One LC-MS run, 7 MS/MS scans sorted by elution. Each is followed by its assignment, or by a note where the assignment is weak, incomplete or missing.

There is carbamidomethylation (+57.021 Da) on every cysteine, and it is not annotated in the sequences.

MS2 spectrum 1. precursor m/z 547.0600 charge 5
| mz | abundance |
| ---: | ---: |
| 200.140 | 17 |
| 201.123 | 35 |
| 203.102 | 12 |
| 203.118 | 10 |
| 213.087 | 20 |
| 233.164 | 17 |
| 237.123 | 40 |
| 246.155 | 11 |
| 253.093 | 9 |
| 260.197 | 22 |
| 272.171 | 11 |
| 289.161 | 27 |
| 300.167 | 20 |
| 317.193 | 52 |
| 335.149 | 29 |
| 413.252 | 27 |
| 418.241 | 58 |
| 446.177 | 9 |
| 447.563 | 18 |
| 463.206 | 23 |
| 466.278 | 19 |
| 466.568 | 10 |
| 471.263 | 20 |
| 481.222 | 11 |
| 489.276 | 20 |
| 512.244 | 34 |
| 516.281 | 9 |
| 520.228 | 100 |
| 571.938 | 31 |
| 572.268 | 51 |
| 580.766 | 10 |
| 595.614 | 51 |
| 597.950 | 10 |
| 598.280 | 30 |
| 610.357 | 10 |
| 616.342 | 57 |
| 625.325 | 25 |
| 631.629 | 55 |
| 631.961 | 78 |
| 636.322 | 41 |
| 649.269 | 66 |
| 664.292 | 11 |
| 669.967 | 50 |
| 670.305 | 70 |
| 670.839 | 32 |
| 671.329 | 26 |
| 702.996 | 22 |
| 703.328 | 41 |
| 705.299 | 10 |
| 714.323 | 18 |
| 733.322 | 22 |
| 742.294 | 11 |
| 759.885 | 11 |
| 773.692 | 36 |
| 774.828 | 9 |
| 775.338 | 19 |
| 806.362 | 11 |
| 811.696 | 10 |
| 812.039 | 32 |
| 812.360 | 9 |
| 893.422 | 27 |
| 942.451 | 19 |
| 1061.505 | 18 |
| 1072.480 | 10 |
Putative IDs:
  AKCFEKNEAIQAAHDAVAQEGQCR [very likely]
Elemental formula: C112H179N37O39S2
What each peak is: y_2 at 335.149, y_3 at 463.206, y_4 at 520.228, y_5 at 649.269, b_2 at 200.140, b_15^3 at 571.938, b_16^3 at 595.614, b_17^2 at 942.451, y_3-NH3 at 446.177, b_15^3 M+1 at 572.268

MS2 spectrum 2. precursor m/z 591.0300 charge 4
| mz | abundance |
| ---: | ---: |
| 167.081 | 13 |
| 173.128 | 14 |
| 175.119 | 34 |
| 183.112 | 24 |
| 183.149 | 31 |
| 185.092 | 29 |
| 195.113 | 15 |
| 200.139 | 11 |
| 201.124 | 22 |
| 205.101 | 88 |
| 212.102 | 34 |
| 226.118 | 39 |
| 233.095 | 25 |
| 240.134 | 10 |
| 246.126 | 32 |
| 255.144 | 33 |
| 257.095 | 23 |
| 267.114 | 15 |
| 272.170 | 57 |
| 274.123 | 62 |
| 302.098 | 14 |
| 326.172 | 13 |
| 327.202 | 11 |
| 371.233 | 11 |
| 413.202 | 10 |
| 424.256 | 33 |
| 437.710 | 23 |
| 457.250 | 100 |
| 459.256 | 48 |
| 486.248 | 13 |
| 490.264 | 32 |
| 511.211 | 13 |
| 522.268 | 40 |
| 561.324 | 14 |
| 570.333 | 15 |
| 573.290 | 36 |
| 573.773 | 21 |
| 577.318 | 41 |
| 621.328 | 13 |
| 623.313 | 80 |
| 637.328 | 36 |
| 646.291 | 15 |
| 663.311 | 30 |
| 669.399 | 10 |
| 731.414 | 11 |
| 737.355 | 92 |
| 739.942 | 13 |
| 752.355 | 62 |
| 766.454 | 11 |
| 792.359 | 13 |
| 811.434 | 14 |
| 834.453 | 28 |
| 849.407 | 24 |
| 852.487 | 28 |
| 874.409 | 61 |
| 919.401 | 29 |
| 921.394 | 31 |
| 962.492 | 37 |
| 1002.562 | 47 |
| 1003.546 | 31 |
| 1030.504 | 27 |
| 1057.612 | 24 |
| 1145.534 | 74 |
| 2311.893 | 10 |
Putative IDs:
  LCLKEDCPSLN[Deamidated]GVHNTSYPR [near certain]
Elemental formula: C99H157N29O34S2; From protein: NAD-capped RNA hydrolase NUDT12 (NUDT12, Q9BQG2); Position in protein: 301-320; Species: Homo sapiens
What each peak is: y_1 at 175.119, y_2 at 272.170, y_4 at 522.268, y_5 at 623.313, y_6 at 737.355, y_7 at 874.409, y_7^2 at 437.710, y_9 at 1030.504, y_10 at 1145.534, b_2 at 274.123, b_7 at 919.401, y_2-NH3 at 255.144, a_2 at 246.126, PSLN[Deamidated] internal at 413.202
Another precursor seems to contribute: KYYKVEPLDFGGTQK, 3+, precursor 591.65. Ions: y_5 at 490.264, y_6 at 637.328, y_7 at 752.355, b_6 at 811.434, y_9 at 962.492

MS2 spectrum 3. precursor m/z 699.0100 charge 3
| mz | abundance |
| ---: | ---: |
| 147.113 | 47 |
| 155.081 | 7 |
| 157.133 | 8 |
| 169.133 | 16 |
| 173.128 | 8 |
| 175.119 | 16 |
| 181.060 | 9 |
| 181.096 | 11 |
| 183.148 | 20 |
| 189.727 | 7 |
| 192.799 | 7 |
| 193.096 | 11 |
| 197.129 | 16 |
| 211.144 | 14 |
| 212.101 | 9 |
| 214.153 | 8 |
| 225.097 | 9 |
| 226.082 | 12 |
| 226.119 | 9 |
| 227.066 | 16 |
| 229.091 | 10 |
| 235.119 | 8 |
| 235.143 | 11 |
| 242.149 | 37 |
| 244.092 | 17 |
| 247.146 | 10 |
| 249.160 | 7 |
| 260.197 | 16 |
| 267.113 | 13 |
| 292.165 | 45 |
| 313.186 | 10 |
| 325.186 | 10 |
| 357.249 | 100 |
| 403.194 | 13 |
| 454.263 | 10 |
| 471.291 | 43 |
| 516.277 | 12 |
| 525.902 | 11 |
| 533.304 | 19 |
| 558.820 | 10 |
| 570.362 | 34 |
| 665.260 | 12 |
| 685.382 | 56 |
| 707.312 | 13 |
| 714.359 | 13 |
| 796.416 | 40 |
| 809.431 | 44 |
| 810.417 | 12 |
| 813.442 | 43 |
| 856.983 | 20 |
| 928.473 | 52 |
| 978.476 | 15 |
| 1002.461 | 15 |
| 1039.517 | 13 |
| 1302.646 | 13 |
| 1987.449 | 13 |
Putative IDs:
  YKIQFENNEDQDVNPLK with an M+1 precursor [very likely]
Elemental formula: C92H140N24O32; From protein: Elongator complex protein 1 (ELP1, O95163); Position in protein: 486-502; Species: Homo sapiens
What each peak is: y_1 at 147.113, y_2 at 260.197, y_3 at 357.249, y_4 at 471.291, y_5 at 570.362, y_6 at 685.382, y_7 at 813.442, y_8 at 928.473, b_2 at 292.165, b_4 at 533.304, y_4-NH3 at 454.263, y_7-NH3 at 796.416, y_9-H2O at 1039.517, b_4-NH3 at 516.277, PL-CO internal at 183.148, PL internal at 211.144, NP internal at 212.101, IQ-CO internal at 214.153, EN-H2O internal at 226.082, NN internal at 229.091, IQ internal at 242.149, EN internal at 244.092, NPL internal at 325.186

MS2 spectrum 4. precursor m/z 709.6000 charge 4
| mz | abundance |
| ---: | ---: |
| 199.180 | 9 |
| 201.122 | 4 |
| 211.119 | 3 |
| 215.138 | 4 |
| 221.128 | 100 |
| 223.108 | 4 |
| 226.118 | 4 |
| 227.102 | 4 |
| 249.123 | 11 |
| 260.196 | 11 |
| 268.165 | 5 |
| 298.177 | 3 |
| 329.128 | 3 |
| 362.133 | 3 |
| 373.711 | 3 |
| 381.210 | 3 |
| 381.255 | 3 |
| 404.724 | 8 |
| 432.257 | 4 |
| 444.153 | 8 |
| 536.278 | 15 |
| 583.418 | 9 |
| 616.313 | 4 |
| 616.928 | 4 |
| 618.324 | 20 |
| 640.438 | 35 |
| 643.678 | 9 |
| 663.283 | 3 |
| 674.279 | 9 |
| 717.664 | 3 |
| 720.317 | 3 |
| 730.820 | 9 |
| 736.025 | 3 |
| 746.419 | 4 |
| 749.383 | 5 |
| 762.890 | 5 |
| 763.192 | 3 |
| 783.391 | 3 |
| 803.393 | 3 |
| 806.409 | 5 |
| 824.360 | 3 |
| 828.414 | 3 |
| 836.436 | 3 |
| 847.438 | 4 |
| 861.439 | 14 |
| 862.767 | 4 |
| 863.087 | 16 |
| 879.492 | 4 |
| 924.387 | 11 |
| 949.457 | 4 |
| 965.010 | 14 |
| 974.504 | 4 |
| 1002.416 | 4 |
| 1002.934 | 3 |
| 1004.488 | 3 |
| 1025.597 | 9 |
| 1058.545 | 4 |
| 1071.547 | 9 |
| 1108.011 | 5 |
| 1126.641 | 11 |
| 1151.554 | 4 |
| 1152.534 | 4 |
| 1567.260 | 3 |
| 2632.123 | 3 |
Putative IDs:
  TFPACDGSHNKHN[Deamidated]ELTGDNVGPLILK [long shot]
  TFPACDGSHN[Deamidated]KHNELTGDNVGPLILK [long shot]
  TFPACDGSHNKHNELTGDNVGPLILK with an M+1 precursor [long shot]
What each peak is (best match): y_2 at 260.196, y_5 at 583.418, y_6 at 640.438, y_10 at 1025.597, y_11 at 1126.641, y_24^3 at 863.087, b_2 at 249.123, a_2 at 221.128, LT internal at 215.138, GPL internal at 268.165, PAC internal at 329.128, PACD internal at 444.153

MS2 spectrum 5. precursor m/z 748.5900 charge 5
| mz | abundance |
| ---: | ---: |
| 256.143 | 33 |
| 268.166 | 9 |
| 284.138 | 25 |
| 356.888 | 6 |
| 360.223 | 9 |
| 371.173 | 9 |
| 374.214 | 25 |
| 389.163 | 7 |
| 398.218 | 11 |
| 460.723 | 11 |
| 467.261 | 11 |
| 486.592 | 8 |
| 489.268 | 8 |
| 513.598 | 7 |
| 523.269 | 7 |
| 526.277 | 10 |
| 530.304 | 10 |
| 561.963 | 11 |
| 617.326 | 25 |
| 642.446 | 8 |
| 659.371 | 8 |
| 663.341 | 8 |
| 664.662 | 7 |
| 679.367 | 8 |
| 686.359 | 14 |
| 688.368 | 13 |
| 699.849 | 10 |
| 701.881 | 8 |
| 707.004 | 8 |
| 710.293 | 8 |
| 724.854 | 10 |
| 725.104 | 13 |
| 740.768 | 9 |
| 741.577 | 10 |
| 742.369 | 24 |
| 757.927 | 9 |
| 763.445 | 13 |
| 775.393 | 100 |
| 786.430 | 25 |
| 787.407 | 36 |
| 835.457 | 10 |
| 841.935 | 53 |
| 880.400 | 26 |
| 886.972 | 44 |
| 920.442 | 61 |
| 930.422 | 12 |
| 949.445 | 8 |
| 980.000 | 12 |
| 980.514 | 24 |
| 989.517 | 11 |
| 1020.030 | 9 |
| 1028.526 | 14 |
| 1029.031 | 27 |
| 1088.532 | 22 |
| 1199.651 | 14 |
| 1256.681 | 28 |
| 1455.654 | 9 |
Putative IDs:
  LFHQHQEPAKPAVQAPWSTAEKGPLTISAQENVK with an M+1 precursor [likely]
  LFHQHQEPAKPAVQ[Deamidated]APWSTAEKGPLTISAQENVK [long shot]
Either deamidation, or the instrument picked a heavier isotope.
From protein: Intersectin-1 (ITSN1, Q15811); Position in protein: 708-741; Species: Homo sapiens
What each peak is (best match): y_3 at 360.223, y_4 at 489.268, y_5 at 617.326, y_6 at 688.368, y_7 at 775.393, y_9 at 989.517, y_11 at 1199.651, y_12 at 1256.681, y_17^2 at 886.972, y_18^2 at 980.000, y_19^2 at 1028.526, b_3 at 398.218, b_4 at 526.277, b_5 at 663.341, b_7 at 920.442, b_7^2 at 460.723, b_9 at 1088.532, b_15^2 at 841.935, b_20^3 at 742.369, y_19-NH3^2 at 1020.030, PW-CO internal at 256.143, PAV internal at 268.166, PW internal at 284.138, PWS internal at 371.173, STAE internal at 389.163, PAVQA internal at 467.261, y_19^2 M+1 at 1029.031

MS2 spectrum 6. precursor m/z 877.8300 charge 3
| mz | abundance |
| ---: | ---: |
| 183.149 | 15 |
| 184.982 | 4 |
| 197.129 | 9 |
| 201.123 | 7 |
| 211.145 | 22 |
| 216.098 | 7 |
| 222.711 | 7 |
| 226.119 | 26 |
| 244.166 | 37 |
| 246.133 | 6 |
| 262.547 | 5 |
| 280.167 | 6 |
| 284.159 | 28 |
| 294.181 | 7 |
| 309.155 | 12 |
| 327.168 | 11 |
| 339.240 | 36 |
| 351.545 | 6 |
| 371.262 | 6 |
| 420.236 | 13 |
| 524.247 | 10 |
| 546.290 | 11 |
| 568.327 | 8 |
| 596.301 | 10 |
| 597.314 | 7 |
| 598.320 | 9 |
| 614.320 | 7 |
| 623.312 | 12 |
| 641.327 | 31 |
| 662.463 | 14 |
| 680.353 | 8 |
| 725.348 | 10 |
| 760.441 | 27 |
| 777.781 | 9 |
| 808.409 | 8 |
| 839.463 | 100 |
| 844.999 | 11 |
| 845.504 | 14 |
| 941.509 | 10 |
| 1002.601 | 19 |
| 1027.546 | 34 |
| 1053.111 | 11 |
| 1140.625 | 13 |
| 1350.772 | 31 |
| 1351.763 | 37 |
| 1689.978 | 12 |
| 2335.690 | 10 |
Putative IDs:
  ISTPQTNTVPIKPLISTPPVSSQPK with an M+1 precursor [likely]
  ISTPQTN[Deamidated]TVPIKPLISTPPVSSQPK [long shot]
From protein: WW domain-containing adapter protein with coiled-coil (WAC, Q9BTA9); Position in protein: 455-479; Species: Homo sapiens
What each peak is (best match): y_2 at 244.166, y_5 at 546.290, y_8 at 839.463, y_8^2 at 420.236, y_10 at 1027.546, y_11 at 1140.625, y_13 at 1350.772, y_16^2 at 844.999, b_2 at 201.123, b_3-H2O at 284.159, b_7-NH3 at 725.348, PPV internal at 294.181, TPQ-H2O internal at 309.155, TPQ internal at 327.168, PIK internal at 339.240, PPVSSQ internal at 596.301, PQTNTV internal at 641.327, PIKPLI internal at 662.463, y_16^2 M+1 at 845.504

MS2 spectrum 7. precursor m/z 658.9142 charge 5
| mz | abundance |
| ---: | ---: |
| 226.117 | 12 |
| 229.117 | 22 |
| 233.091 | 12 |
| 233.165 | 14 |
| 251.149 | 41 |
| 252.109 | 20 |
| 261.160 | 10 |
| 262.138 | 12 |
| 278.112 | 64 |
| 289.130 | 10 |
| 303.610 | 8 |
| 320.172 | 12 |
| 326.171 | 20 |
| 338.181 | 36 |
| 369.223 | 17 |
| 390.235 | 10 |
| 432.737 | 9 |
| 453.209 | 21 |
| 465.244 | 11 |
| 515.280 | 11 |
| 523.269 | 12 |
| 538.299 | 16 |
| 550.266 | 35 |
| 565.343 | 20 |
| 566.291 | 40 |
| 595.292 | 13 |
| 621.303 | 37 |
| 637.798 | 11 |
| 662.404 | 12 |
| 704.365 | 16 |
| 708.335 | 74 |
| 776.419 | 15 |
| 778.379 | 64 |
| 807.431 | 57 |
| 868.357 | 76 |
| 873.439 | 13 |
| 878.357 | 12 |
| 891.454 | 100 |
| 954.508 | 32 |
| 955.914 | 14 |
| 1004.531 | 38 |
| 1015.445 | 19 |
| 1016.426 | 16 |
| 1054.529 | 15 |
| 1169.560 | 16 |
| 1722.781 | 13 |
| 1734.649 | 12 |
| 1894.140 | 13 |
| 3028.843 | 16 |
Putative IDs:
  LDSLHPDLIYNVSWNHNGSLFCSACKDK [very likely]
Elemental formula: C144H216N40O45S2; From protein: Coronin-1B (CORO1B, Q9BR76); Position in protein: 171-198; Species: Homo sapiens
What each peak is: y_2 at 262.138, y_3 at 390.235, y_4 at 550.266, y_5 at 621.303, y_6 at 708.335, y_7 at 868.357, y_8 at 1015.445, y_16^2 at 955.914, b_2 at 229.117, b_5 at 566.291, b_7 at 778.379, b_8 at 891.454, b_9 at 1004.531, b_8-H2O at 873.439, a_5 at 538.299, LF-CO internal at 233.165, LH internal at 251.149, NH internal at 252.109, LF internal at 261.160, YN internal at 278.112, CK internal at 289.130, SLH-H2O internal at 320.172, PDL internal at 326.171, SLH internal at 338.181, DSLH internal at 453.209

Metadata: Sample: Homo sapiens. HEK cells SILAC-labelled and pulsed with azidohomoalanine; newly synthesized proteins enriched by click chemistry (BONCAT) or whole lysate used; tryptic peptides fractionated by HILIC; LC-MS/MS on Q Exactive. Protease used: trypsin. The technique used to fragment the peptides was HCD.